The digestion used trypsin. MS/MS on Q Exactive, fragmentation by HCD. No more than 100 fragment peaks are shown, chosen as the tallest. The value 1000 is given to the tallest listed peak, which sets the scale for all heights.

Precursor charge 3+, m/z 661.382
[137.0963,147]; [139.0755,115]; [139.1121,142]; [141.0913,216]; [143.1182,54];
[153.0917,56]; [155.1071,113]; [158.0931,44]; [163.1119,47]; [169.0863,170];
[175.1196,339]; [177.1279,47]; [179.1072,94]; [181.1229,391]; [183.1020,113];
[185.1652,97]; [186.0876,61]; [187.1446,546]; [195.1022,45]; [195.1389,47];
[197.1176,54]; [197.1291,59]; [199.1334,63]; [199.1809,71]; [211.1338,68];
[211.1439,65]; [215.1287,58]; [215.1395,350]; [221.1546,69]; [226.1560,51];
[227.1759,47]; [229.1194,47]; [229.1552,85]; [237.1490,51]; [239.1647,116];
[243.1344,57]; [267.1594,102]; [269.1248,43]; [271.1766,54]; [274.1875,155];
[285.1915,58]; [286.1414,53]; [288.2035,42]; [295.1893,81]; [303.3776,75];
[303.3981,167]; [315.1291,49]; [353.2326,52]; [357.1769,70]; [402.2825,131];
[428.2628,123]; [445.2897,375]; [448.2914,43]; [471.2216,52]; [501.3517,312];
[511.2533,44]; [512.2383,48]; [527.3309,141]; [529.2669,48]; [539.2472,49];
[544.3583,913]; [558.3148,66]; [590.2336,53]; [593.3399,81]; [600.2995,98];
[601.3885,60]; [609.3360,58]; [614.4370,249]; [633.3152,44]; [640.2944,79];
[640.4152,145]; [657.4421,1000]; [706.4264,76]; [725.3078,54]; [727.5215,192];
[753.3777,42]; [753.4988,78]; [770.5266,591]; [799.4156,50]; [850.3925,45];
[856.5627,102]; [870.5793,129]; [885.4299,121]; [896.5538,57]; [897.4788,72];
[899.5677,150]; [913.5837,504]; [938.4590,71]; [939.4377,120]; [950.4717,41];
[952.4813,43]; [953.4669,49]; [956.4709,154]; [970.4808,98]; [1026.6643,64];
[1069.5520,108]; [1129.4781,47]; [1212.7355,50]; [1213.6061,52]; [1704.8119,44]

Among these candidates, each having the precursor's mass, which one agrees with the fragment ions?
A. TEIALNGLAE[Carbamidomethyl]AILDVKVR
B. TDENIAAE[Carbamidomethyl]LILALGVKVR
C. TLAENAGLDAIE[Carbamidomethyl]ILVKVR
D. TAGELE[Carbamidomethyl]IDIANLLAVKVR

Answer: C, TLAENAGLDAIE[Carbamidomethyl]ILVKVR. The b and y ions that match come to 6 for A, 4 for B, 15 for C and 4 for D.

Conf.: 0.90
Annotation: y1 +R 175.1196, y2 +V 274.1875, y3 +K 402.2825, y4 +V 501.3517, y5 +L 614.4370, y6 +I 727.5215, y7 +E[Carbamidomethyl] 913.5837, y8 +I 1026.6643, y10 +DA 1212.7355, b2 +TL 215.1395, b5 +AEN 529.2669, b6 +A 600.2995, b9 +GLD 885.4299, b10 +A 956.4709, b11 +I 1069.5520, y1-NH3 158.0931, y7-NH3 896.5538, y7-H2O²⁺ 448.2914, b2-H2O 197.1291, b5-H2O 511.2533, b5-NH3 512.2383, b7-NH3 640.2944, b8-NH3 753.3777, b10-H2O 938.4590, b10-NH3 939.4377, a2 187.1446, internal GLD 286.1414, internal AEN 315.1291, internal AGLD 357.1769